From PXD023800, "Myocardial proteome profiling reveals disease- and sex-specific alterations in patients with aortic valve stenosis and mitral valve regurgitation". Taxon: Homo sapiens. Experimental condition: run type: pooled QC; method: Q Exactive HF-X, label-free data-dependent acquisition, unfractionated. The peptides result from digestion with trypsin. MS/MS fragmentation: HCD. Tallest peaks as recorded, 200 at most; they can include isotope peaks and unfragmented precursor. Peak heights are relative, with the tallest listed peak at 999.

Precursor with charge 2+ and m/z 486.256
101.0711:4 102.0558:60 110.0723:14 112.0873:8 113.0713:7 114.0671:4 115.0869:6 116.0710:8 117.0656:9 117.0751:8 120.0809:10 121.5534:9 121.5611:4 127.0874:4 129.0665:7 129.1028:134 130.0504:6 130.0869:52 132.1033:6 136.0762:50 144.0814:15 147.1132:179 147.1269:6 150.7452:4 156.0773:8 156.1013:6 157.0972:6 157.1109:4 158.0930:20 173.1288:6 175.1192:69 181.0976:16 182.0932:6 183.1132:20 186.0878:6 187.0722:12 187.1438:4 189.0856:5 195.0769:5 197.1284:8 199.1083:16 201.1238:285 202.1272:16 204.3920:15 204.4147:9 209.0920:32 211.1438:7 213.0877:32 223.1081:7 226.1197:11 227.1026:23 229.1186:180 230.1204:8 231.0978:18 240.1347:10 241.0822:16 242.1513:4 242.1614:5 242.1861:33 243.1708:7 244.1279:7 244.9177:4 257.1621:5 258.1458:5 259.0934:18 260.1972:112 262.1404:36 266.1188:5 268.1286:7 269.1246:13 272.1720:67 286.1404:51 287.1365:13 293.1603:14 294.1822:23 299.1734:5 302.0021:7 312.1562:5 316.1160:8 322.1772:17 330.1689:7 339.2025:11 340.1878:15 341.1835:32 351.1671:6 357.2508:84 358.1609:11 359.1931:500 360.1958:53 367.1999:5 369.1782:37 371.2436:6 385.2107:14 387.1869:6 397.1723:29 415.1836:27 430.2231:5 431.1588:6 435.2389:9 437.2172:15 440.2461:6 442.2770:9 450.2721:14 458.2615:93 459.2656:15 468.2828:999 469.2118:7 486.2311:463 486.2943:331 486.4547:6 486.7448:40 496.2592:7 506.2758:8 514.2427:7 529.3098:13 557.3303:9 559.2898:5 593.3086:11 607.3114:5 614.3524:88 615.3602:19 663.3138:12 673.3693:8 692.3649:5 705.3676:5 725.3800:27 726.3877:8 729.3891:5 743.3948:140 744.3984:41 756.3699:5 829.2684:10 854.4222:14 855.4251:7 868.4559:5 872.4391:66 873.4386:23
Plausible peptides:
  VEEGVVPDK - firm, 99%
Modified residues: none
Monoisotopic mass: 970.4971 Da
Intensity explained: 44%
Protein: Titin (TTN, Q8WZ42)
Protein positions: 15273-15281
Protein's organism: Homo sapiens
Observed mass: 970.497 Da
Fragment annotation: Imm-E 102.0558, y1-H2O 129.1028, y1-NH3 130.0869, y1 147.1132, internal GV 157.0972, internal EG 187.0722, internal VP 197.1284, a2 201.1238, a2 M+1 202.1272, internal PD 213.0877, b2 229.1186, b2 M+1 230.1204, internal EE-CO 231.0978, internal EE-H2O 241.0822, y2-H2O 244.1279, internal EE 259.0934, y2 262.1404, internal EGV-H2O 268.1286, internal EGV 286.1404, internal VPD 312.1562, internal EEG 316.1160, a3 330.1689, y3-H2O 341.1835, b3 358.1609, y3 359.1931, y3 M+1 360.1958, internal EGVV 385.2107, a4 387.1869, b4-H2O 397.1723, b4 415.1836, y4 458.2615, y4 M+1 459.2656, y5 557.3303, y6 614.3524, y6 M+1 615.3602, b7-H2O 692.3649, y7-H2O 725.3800, y7-H2O M+1 726.3877, y7 743.3948, y7 M+1 744.3984, y8-H2O 854.4222, y8-H2O M+1 855.4251, y8 872.4391, y8 M+1 873.4386